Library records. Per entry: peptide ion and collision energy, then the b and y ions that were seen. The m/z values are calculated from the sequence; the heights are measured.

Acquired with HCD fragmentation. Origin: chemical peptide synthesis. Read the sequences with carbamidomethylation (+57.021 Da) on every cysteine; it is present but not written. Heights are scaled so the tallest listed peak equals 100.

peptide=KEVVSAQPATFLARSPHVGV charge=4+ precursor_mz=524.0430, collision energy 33
118.0863 21 y1
175.1077 6 y2
258.1448 7 b2
272.1605 3 b5++
274.1761 5 y3
307.6790 2 b6++
357.2133 14 b3
371.7083 2 b7++
411.2350 5 y4
411.7327 2 y8++
451.2542 33 y13+++
455.7533 10 b9++
456.2816 17 b4
468.2747 6 y9++
500.2841 1 b14+++
506.2771 4 b10++
508.2878 10 y5
541.8089 6 y10++
543.3137 30 b5
592.3328 20 y11++
595.3198 10 y6
614.3508 44 b6
627.8513 20 y12++
676.3777 100 y13++
740.4070 2 y14++
742.4094 12 b7
751.4210 5 y7
822.4581 10 y8
910.4993 2 b9
918.5099 1 y18++
935.5421 7 y9
1082.6106 4 y10
1183.6582 4 y11
1254.6953 1 y12

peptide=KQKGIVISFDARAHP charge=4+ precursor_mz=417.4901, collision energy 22
116.0706 28 y1
276.1561 100 y5++
278.1843 4 b5++
327.7185 9 b6++
338.5103 5 y9+++
371.5331 4 y10+++
384.2605 6 b7++
385.2558 2 b3
407.2037 6 y7++
409.2278 2 y11+++
427.7766 2 b8++
450.7198 46 y8++
507.2618 52 y9++
513.6194 2 y14+++
517.9633 18 b14+++
555.3613 7 b5
556.7960 14 y10++
558.8242 38 b10++
641.8488 1 y12++
654.4297 6 b6
666.3318 1 y6
707.9119 6 b13++
767.5138 2 b7
900.4323 2 y8

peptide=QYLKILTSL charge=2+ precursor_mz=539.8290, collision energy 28
132.1019 48 y1
219.1339 100 y2
292.1292 13 b2
320.1816 28 y3
405.2133 6 b3
430.7657 2 b7++
433.2657 7 y4
474.2816 13 b8++
533.3082 2 b4
546.3497 6 y5
646.3923 4 b5
674.4447 29 y6
759.4763 8 b6
787.5287 44 y7
860.5240 10 b7
947.5560 6 b8
950.5921 8 y8